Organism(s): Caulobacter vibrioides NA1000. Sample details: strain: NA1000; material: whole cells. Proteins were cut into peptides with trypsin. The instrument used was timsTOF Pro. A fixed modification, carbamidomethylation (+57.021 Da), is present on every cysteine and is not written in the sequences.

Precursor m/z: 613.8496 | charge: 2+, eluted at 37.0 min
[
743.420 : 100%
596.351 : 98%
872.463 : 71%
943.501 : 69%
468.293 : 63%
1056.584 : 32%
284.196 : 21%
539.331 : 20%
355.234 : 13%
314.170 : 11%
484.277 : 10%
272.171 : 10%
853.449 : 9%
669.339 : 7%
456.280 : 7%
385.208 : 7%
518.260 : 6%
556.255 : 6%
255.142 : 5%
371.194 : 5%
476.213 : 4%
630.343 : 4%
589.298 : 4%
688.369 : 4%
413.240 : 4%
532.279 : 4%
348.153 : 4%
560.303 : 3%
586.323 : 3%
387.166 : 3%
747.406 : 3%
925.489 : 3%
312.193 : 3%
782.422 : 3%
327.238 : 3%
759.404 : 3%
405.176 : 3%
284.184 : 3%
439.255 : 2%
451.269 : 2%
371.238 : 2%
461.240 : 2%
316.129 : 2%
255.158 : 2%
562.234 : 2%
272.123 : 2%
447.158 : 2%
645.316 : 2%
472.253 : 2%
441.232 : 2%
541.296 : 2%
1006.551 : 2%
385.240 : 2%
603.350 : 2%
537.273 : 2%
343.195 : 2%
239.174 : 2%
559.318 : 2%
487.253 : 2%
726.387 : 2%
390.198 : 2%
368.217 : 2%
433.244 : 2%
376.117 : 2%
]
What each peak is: 255.142 -> y2-17, 272.171 -> y2, 284.196 -> b3, 314.170 -> int. LAE, 327.238 -> a4, 348.153 -> int. AEF, 355.234 -> b4, 371.238 -> y3, 405.176 -> int. AEFG, 413.240 -> int. VLAE, 451.269 -> y4-17, 456.280 -> a5, 461.240 -> int. LAEF, 468.293 -> y4, 472.253 -> y9^2, 484.277 -> b5, 539.331 -> y5, 596.351 -> y6, 688.369 -> b7, 726.387 -> y7-17, 743.420 -> y7, 759.404 -> b8, 872.463 -> y8, 925.489 -> y9-18, 943.501 -> y9, 1056.584 -> y10
Rank 1: AVLAEFGAPVPR
Reliability: firm
Next best: n/a
PTMs: none | Calculated monoisotopic mass: 1225.6819 Da | Bonds covered: 9 of 11 | Protein match: Succinate--CoA ligase [ADP-forming] subunit beta (sucC, B8GYZ1) | Protein positions: 10-21 | Precursor neutral mass: 1225.685 Da | Order not fixed by the main ion series: A1-V2, P11-R12
Likely interfering peptide: MDEAIISYMR (2+, m/z 614.79): 376.117 -> b3, 447.158 -> b4, 556.255 -> y4, 669.339 -> y5, 782.422 -> y6